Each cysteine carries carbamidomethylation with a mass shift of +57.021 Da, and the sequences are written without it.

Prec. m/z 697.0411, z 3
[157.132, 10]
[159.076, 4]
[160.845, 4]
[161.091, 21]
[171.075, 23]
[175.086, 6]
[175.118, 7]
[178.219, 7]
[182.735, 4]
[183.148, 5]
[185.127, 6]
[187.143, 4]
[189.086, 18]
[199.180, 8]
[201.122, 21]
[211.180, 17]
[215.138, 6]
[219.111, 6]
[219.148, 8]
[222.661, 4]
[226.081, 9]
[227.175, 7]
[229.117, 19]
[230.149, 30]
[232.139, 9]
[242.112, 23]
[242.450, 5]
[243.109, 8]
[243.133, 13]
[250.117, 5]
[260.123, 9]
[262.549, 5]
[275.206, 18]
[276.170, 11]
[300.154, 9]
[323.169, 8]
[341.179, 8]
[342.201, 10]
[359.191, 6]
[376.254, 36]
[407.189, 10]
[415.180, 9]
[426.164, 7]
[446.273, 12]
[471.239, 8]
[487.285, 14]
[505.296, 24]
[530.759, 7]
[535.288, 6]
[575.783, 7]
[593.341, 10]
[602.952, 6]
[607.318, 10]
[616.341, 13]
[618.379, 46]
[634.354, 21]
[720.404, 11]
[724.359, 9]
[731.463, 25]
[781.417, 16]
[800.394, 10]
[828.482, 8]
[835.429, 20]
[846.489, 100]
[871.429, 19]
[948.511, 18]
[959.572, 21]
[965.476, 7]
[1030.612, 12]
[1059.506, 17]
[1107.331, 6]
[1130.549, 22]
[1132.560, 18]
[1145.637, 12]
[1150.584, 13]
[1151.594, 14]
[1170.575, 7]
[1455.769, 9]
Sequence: STAFKVFYDAIDIIETKK
Match probability: 0.99
Molecular formula: C98H153N21O29
Calculated monoisotopic mass: 2088.1143 Da
Error: -6.1 ppm
Protein: Small ribosomal subunit protein uS7 (rpsG, A5FMY4)
Protein positions: 36-53
Protein's organism: Flavobacterium johnsoniae
Stretches of unproven order: S1-T2
Peaks accounted for:
m/z 157.13: internal AI-CO
m/z 161.09: a2
m/z 171.08: b2-H2O
m/z 185.13: internal AI
m/z 189.09: b2
m/z 199.18: internal II-CO
m/z 201.12: internal ID-CO
m/z 215.14: internal IE-CO
m/z 219.11: internal AF
m/z 227.18: internal II
m/z 229.12: internal ID
m/z 230.15: internal TK
m/z 242.11: b3-H2O
m/z 243.13: internal IE
m/z 260.12: b3
m/z 275.21: y2
m/z 276.17: internal FK
m/z 300.15: internal DAI
m/z 341.18: internal ETK-H2O
m/z 342.20: internal IDI
m/z 359.19: internal ETK
m/z 376.25: y3
m/z 407.19: b4
m/z 415.18: internal DAID
m/z 426.16: internal FYD
m/z 446.27: internal AFKV
m/z 487.29: y4-H2O
m/z 505.30: y4
m/z 535.29: b5
m/z 616.34: b6-H2O
m/z 618.38: y5
m/z 634.35: b6
m/z 731.46: y6
m/z 781.42: b7
m/z 828.48: y7-H2O
m/z 846.49: y7
m/z 959.57: y8
m/z 1030.61: y9
m/z 1059.51: b9
m/z 1130.55: b10
m/z 1145.64: y10
m/z 1455.77: y12

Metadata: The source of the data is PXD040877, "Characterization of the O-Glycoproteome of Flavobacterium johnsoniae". Sampled organism(s): Flavobacterium johnsoniae UW101. Sample conditions: strain: UW101; material: soluble fraction; extract: SDS-PAGE gel bands, trypsin digest. Digestion: trypsin. Acquired on Orbitrap Fusion Lumos.